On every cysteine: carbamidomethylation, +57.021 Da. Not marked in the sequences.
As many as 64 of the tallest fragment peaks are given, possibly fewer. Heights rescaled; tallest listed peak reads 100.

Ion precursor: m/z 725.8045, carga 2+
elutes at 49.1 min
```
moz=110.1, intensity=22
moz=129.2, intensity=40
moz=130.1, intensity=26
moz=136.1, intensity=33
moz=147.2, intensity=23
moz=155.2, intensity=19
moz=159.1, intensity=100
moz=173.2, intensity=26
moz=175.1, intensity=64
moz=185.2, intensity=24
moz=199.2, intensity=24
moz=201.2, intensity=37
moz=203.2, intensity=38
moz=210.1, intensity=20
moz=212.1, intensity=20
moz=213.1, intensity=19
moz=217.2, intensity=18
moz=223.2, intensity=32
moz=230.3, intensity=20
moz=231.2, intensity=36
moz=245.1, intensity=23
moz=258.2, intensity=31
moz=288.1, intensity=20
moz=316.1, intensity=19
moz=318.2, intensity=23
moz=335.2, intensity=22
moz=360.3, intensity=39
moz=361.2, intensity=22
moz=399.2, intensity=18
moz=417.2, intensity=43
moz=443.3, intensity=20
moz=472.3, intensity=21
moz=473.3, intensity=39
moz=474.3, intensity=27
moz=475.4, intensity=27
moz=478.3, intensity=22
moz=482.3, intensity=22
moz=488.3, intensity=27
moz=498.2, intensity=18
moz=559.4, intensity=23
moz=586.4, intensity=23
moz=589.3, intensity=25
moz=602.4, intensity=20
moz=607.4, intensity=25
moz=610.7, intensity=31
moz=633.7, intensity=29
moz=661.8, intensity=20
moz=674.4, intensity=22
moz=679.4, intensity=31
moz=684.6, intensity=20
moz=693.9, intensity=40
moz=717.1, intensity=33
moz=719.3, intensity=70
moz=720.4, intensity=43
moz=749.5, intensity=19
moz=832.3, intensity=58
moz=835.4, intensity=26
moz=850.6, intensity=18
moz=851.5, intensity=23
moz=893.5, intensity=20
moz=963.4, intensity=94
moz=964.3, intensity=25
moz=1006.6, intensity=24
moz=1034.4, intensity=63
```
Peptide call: TEWAMLCSHCR
Certainty: almost certain, 99%
PTMs: only the fixed ones
Observed mass: 1449.594 Da
Order not shown by the fragments: T1-E2
Fragment assignments: 110.1 imm(H), 159.1 imm(W), 175.1 y1, 203.2 a2, 231.2 b2, 335.2 y2, 360.3 y5(2+), 399.2 b3-18, 417.2 b3, 472.3 y3, 482.3 y7(2+), 488.3 b4, 559.4 y4, 610.7 y9(2+), 717.1 precursor-18(2+), 719.3 y5, 720.4 y5+i, 832.3 y6, 963.4 y7, 964.3 y7+i, 1034.4 y8

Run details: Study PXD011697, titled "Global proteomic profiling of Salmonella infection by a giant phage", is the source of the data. Sampled organism(s): Salmonella phage SPN3US. Recorded for this sample: material: cells; medium: M9CA medium with glucose. Enzymatic digestion was performed using trypsin. Run on Orbitrap Fusion Lumos. MS2 resolution: low (0.5 m/z tolerance).